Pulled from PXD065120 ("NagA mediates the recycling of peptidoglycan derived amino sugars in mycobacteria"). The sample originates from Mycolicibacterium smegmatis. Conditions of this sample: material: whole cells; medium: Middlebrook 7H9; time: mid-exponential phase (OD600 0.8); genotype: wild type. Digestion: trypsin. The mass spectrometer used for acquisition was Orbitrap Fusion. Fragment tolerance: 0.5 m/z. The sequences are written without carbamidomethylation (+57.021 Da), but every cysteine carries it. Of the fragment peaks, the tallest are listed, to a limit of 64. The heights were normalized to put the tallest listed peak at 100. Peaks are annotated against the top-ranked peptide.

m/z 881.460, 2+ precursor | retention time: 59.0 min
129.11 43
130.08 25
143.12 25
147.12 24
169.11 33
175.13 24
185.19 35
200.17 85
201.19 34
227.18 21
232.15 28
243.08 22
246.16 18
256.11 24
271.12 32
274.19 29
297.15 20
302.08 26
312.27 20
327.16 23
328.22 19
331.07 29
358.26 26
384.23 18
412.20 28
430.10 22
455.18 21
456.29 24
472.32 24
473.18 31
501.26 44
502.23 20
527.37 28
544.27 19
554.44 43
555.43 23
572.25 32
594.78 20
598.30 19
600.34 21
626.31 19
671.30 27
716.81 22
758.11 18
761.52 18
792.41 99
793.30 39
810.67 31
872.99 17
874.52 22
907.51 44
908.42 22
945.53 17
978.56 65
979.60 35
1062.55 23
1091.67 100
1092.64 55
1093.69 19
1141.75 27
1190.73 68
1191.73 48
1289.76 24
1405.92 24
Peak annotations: y10 (1091.67), y7 (792.41), b3 (200.17), y11 (1190.73), y9 (978.56), y10+i (1092.64), y11+i (1191.73), y8 (907.51), y1-H2O (129.11), y7+i (793.30), y9+i (979.60), b7 (572.25), b4 (271.12), y16²⁺ (810.67), b6 (473.18), b8 (671.30), b5 (358.26), b2 (143.12), y1 (147.12), y12 (1289.76), y8+i (908.42), b6-H2O (455.18), a7 (544.27), y2 (246.16)
Suggested sequence: AAGASDVVLADGFRDAVK
Probability correct: 0.99
Other candidates: none
Formula: C76H124N22O26; Explained intensity: 51%; Bond coverage: 12 of 17; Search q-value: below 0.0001; Protein match: NADPH quinone oxidoreductase FadB4 (fadB4, I7FI49); Position in protein: 182-199; Protein's organism: Mycolicibacterium smegmatis; Observed mass: 1760.905 Da